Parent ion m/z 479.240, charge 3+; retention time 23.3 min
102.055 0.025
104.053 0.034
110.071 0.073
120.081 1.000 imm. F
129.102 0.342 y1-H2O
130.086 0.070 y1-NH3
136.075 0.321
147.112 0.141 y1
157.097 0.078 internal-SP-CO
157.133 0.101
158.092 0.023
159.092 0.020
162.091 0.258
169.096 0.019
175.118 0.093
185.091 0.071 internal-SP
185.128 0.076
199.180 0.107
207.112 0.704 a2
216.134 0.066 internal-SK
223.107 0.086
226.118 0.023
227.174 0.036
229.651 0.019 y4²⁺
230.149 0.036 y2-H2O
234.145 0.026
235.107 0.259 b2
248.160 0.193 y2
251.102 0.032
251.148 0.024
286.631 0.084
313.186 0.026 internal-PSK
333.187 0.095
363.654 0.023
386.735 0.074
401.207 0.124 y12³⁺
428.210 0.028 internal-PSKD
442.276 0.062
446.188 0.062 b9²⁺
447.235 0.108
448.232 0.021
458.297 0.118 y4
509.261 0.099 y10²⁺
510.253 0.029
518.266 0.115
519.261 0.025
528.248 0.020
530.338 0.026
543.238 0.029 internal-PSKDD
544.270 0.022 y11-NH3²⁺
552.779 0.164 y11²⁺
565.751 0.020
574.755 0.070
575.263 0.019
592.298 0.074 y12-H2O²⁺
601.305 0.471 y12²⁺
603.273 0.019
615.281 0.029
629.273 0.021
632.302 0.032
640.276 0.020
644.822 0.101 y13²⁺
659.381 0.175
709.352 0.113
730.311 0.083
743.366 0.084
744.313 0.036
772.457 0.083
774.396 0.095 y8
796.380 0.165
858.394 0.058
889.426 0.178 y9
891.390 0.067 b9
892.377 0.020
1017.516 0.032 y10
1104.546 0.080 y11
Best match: FSPSKDDGGSPITK, 0.99
Mods: none; Theoretical neutral mass: 1434.6991 Da

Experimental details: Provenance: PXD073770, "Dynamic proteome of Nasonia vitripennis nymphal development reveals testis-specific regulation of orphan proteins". Organism(s): Nasonia vitripennis. Protease used: trypsin. The instrument in this experiment was Q Exactive HF.